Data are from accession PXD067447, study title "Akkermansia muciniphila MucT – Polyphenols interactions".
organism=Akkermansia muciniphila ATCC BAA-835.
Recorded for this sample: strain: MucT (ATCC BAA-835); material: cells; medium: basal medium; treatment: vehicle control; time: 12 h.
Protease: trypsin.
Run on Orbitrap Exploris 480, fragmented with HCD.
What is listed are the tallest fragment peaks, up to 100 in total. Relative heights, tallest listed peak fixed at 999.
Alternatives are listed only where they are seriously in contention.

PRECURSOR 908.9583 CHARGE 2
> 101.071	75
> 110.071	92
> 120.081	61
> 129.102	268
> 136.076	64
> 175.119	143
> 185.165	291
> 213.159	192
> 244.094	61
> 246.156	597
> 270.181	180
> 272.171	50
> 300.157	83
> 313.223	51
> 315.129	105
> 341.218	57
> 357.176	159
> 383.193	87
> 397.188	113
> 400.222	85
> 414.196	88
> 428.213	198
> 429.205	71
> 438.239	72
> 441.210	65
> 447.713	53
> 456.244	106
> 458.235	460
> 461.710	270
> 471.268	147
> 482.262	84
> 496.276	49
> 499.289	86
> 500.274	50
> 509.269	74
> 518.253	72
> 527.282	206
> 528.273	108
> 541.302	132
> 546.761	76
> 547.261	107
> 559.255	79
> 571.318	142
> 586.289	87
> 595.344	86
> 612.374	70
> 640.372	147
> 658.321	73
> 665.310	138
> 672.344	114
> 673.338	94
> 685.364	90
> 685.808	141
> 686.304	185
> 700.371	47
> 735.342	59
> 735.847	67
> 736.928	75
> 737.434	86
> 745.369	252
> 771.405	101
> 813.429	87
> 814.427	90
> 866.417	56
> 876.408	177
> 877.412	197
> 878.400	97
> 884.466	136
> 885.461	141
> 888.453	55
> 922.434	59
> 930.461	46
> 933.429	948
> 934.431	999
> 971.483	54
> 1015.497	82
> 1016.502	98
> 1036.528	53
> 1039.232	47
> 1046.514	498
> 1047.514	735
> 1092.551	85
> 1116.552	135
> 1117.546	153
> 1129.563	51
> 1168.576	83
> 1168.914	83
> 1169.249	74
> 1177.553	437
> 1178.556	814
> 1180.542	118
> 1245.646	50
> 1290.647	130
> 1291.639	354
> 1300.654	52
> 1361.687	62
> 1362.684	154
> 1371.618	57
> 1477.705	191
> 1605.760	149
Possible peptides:
1. VLGADALMLGMC[+71.0371]LPDAR: 90%
PTMs: propionamide on C12
Elemental formula: C77H133N21O23S3
Monoisotopic mass: 1815.9045 Da
Mass error: -1.4 ppm
Explained intensity: 46%
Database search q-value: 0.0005
Organism: Akkermansia muciniphila
Order not shown by the fragments: V1-L2, P14-D15
Annotation: 175.119 y1, 185.165 a2, 213.159 b2, 244.094 internal GAD, 246.156 y2, 270.181 b3, 300.157 internal DAL, 313.223 a4, 315.129 internal GADA, 341.218 b4, 357.176 internal LGAD, 438.239 b5-H2O, 441.210 y4-NH3, 456.244 b5, 458.235 y4, 499.289 a6, 509.269 b6-H2O, 527.282 b6, 571.318 y5, 612.374 a7, 640.372 b7, 745.369 y6, 771.405 b8, 876.408 y7, 877.412 y7 13C, 933.429 y8, 934.431 y8 13C, 1046.514 y9, 1177.553 y10, 1290.647 y11, 1361.687 y12